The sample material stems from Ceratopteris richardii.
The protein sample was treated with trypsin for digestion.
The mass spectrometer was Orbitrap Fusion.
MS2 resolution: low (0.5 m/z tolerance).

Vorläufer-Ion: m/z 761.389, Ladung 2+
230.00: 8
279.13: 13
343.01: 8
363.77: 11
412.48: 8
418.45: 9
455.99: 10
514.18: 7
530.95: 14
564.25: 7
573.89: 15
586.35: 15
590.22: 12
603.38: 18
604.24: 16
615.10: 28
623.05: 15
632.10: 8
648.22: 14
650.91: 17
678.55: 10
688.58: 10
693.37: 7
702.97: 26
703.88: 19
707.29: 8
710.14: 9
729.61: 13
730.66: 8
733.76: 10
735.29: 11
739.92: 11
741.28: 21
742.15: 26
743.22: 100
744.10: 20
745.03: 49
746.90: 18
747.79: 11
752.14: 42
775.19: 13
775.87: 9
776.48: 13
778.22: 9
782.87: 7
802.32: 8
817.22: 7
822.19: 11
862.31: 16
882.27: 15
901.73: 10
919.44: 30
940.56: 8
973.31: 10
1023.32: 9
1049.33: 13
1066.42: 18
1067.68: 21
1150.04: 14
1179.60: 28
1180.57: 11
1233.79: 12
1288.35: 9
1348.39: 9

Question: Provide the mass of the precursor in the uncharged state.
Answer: Computed: 1520.763 Da. Method: (m/z − 1.00728) × 2.

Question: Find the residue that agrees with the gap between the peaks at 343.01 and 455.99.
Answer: The gap amounts to 112.98; the matching residue is leucine or isoleucine (L/I) at residue mass 113.08.

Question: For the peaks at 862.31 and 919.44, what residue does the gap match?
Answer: The residue mass of glycine (G) is 57.02, which matches the gap of 57.13.

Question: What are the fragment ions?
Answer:
  530.95 y4
  775.19 y6
  862.31 y7
  919.44 y8
  1066.42 y9
  1179.60 y10
  590.22 y10^2+
  230.00 b2
  343.01 b3
  455.99 b4
  603.38 b5
  514.18 y4-NH3
  1049.33 y9-NH3
  586.35 b5-NH3
  973.31 b9-H2O
  632.10 a6
  752.14 prec-H2O^2+
  1180.57 y10 isotope

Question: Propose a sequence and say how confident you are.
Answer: DNILFGSPFDLQR
How sure: secure

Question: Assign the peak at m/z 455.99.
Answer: That's b4 at m/z 455.99, in other words the first 4 residues (DNIL), charge 1+.

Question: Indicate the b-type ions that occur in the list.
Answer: b2, b3, b4 and b5.

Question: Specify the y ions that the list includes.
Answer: y4, y6, y7, y8, y9 and y10.